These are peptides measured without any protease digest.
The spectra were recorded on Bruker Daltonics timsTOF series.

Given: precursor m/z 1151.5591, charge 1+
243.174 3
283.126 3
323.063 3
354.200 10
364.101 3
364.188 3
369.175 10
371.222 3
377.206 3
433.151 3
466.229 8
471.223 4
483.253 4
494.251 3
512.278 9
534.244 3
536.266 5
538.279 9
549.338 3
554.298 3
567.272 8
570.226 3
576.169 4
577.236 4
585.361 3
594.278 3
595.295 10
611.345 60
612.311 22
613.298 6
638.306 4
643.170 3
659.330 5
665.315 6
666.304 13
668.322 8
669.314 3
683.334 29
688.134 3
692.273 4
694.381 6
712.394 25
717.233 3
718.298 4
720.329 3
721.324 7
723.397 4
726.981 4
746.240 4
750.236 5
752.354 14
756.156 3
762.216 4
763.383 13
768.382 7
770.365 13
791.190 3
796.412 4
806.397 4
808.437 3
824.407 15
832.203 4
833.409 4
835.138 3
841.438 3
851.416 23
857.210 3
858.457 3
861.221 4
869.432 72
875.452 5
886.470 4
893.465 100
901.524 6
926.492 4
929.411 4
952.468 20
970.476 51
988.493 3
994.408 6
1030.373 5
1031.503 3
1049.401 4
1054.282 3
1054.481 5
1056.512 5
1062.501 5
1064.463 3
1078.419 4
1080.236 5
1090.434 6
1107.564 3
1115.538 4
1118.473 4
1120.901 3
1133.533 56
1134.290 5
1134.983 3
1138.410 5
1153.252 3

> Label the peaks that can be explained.
283.126 -> y2, 364.188 -> y3-H2O, 483.253 -> int(EPKQ), 512.278 -> int(PKQAS), 594.278 -> b5-H2O, 611.345 -> int(PKQASV), 665.315 -> b6-H2O, 666.304 -> b6-NH3, 668.322 -> y6, 669.314 -> y6+i, 683.334 -> b6, 752.354 -> b7-H2O, 770.365 -> b7, 796.412 -> y7, 841.438 -> a8, 851.416 -> b8-H2O, 869.432 -> b8, 875.452 -> y8-H2O, 893.465 -> y8, 952.468 -> b9-H2O, 970.476 -> b9, 1133.533 -> parent-H2O

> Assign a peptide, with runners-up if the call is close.
EEPKQASVTY
Confidence: secure, 99%